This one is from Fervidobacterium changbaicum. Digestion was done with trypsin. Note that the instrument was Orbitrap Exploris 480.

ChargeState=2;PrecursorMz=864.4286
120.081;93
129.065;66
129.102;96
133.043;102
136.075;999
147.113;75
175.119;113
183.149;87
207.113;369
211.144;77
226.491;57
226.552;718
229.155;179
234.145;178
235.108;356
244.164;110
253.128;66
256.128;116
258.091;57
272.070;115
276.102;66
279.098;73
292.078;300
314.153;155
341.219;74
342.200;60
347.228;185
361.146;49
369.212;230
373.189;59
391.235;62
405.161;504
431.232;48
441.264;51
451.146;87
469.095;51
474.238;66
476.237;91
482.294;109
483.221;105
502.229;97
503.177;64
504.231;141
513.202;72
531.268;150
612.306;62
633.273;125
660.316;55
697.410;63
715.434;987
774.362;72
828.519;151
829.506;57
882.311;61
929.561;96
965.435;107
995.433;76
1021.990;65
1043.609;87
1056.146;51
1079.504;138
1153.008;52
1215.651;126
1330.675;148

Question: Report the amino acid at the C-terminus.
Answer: Lysine, i.e. K.

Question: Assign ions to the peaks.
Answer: 136.08 Imm-Y; 715.43 y(7); 207.11 a(2); 235.11 b(2); 369.21 internal IPSA; 347.23 y(3); 234.15 y(2); 828.52 y(8); 1330.68 y(13); 1215.65 y(12); 256.13 internal PSA; 482.29 internal PSAII; 129.10 y(1)-H2O; 929.56 y(9); 1043.61 y(10); 451.15 internal YDGD; 183.15 internal IP-CO; 211.14 internal IP; 147.11 y(1); 279.10 internal YD; 513.20 b(4)

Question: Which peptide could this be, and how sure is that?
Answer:
  YAYDGDNTIPSAIISK - secure, 99%